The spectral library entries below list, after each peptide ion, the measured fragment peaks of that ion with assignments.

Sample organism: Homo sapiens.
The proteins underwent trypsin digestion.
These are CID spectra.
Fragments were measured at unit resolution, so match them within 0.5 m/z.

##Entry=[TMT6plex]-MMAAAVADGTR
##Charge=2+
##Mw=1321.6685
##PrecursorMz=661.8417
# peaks
230.24 / 7; 254.21 / 8; 333.25 / 68 (y3 or a1); 334.17 / 6; 361.19 / 11 (b1);
402.86 / 3; 431.28 / 2 (y4-NH3); 464.19 / 2 (a2); 492.26 / 11 (b2); 519.18 / 3 (y5);
563.26 / 11 (b3); 618.25 / 3 (y6); 630.93 / 9; 634.38 / 12 (b4); 639.70 / 4;
640.38 / 3; 641.07 / 3; 644.08 / 4; 652.66 / 6; 653.37 / 3;
689.29 / 5 (y7); 705.26 / 18 (b5); 706.37 / 3 (b5 M+1); 760.33 / 9 (y8); 804.47 / 20 (b6);
805.50 / 4 (b6 M+1); 831.37 / 11 (y9); 832.34 / 4 (y9 M+1); 875.45 / 9 (b7); 962.50 / 19 (y10);
963.57 / 4 (y10 M+1); 989.84 / 3; 990.66 / 100 (b8); 1093.57 / 6; 1148.54 / 3 (b10);
1164.51 / 4; 1165.57 / 10; 1166.59 / 5; 1167.54 / 6; 1168.72 / 8
Reliability: very high, 99%

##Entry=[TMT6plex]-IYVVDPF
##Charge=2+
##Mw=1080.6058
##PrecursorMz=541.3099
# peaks
213.19 / 1; 263.25 / 68 (y2); 264.14 / 6; 343.07 / 2; 376.32 / 2;
378.19 / 33 (y3); 379.21 / 4 (y3 M+1); 410.43 / 2; 458.90 / 23; 477.27 / 6 (y4);
478.62 / 1; 506.23 / 1; 518.16 / 1; 519.52 / 2; 523.46 / 2;
527.51 / 2; 529.98 / 2; 532.43 / 11 (precursor-H2O 2+); 576.15 / 1; 605.35 / 7 (b3);
606.29 / 2 (b3 M+1); 618.23 / 1; 704.37 / 37 (b4); 705.37 / 10 (b4 M+1); 739.21 / 1;
819.47 / 100 (b5); 820.56 / 23 (b5 M+1)
Reliability: very high, 99%

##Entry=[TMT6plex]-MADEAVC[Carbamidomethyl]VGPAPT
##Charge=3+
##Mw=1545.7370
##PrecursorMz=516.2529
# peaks
217.11 / 24 (y2); 342.14 / 24; 342.80 / 6; 351.31 / 7; 367.26 / 5 (y4-H2O);
374.42 / 17 (b5 2+); 376.31 / 6; 379.82 / 6; 385.29 / 9 (y4); 391.88 / 14;
415.74 / 9; 423.92 / 100 (b6 2+); 432.33 / 8 (b2); 442.18 / 48 (y5); 443.20 / 9 (y5 M+1);
458.39 / 15; 472.87 / 10; 485.20 / 5; 499.09 / 5; 503.92 / 63 (b7 2+);
505.27 / 4; 507.93 / 50; 523.27 / 6 (y6-H2O); 541.28 / 18 (y6); 542.26 / 5 (y6 M+1);
553.38 / 60 (b8 2+); 581.92 / 40 (b9 2+); 605.19 / 5; 630.42 / 9 (b10 2+); 665.95 / 31 (b11 2+);
676.22 / 6 (b4); 683.21 / 18; 684.32 / 7; 701.19 / 36 (y7); 702.22 / 10 (y7 M+1);
747.27 / 38 (b5); 748.20 / 12 (b5 M+1); 846.45 / 22 (b6); 847.49 / 8 (b6 M+1); 1105.55 / 5 (b8)
Reliability: very high, 99%

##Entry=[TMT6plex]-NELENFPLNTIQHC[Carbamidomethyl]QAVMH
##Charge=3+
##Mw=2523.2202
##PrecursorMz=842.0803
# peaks
287.21 / 6 (y2); 488.78 / 5; 586.35 / 4 (b3); 692.37 / 10 (b10-H2O 2+); 693.12 / 11;
701.72 / 20 (b10 2+); 714.08 / 8; 715.38 / 6 (b4); 745.14 / 6 (y6); 749.22 / 6;
766.73 / 5; 775.28 / 17 (y13 2+); 821.81 / 6; 827.11 / 5; 829.36 / 10 (b5);
830.75 / 15; 882.28 / 12 (y7); 883.44 / 6 (y7 M+1); 890.77 / 5; 970.49 / 4;
976.49 / 28 (b6); 977.49 / 18 (b6 M+1); 978.53 / 4; 993.44 / 9 (y8-NH3); 994.42 / 4 (y8-NH3 M+1);
1010.40 / 6 (y8); 1011.40 / 4 (y8 M+1); 1034.75 / 11 (b15 2+); 1035.55 / 7; 1061.64 / 5;
1070.23 / 25 (b16 2+); 1071.11 / 20; 1111.22 / 11; 1112.13 / 6; 1120.23 / 94;
1123.46 / 5 (y9); 1124.47 / 5; 1177.01 / 17; 1185.85 / 100; 1187.84 / 6
Reliability: very high, 99%

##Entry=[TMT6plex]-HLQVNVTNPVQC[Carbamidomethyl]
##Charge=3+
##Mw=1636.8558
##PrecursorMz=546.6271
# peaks
179.08 / 8 (y1); 181.11 / 2; 289.15 / 13 (y2-H2O); 290.15 / 13 (y2-NH3); 307.07 / 23 (y2);
308.16 / 2; 325.13 / 2; 376.29 / 5; 411.58 / 4; 435.39 / 7;
444.76 / 11; 460.71 / 3 (b6 2+); 462.63 / 5; 481.00 / 2; 487.52 / 7;
490.32 / 2; 501.92 / 2; 503.21 / 8 (y4); 504.32 / 3 (y4 M+1); 511.28 / 4 (b7 2+);
519.09 / 3; 529.85 / 2; 535.14 / 2; 537.68 / 3; 538.32 / 2;
540.81 / 2; 559.32 / 8 (b8-H2O 2+); 560.03 / 2; 568.52 / 25 (b8 2+); 575.14 / 2;
603.41 / 3; 617.14 / 7; 652.50 / 12; 658.00 / 3; 665.71 / 3;
666.54 / 100 (b10 2+); 667.58 / 3; 716.78 / 3; 730.61 / 83 (b11 2+); 742.12 / 2
Reliability: very high, 99%

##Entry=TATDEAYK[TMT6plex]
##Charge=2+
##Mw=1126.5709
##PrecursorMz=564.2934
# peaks
173.09 / 2 (b2); 274.16 / 3 (b3); 346.12 / 3; 371.28 / 5 (b4-H2O); 376.29 / 71 (y1);
377.26 / 5 (y1 M+1); 389.22 / 5 (b4); 417.08 / 6; 433.23 / 3; 469.37 / 5;
478.42 / 40 (y6 2+); 482.18 / 3; 500.22 / 12 (b5-H2O); 501.22 / 3 (b5-H2O M+1); 504.37 / 2;
518.14 / 16 (b5); 539.36 / 100 (y2); 540.45 / 10 (y2 M+1); 544.07 / 2; 546.41 / 5;
553.17 / 7; 554.45 / 3; 555.40 / 78 (precursor-H2O 2+); 571.25 / 20 (b6-H2O); 572.28 / 4 (b6-H2O M+1);
589.17 / 27 (b6); 590.24 / 4 (b6 M+1); 593.79 / 4; 594.48 / 2; 610.36 / 46 (y3);
611.40 / 7 (y3 M+1); 716.20 / 3; 734.18 / 17 (b7-H2O); 735.34 / 5 (b7-H2O M+1); 739.37 / 14 (y4);
740.34 / 3 (y4 M+1); 752.20 / 20 (b7); 753.24 / 6 (b7 M+1); 854.46 / 12 (y5); 955.46 / 6 (y6)
Reliability: very high, 99%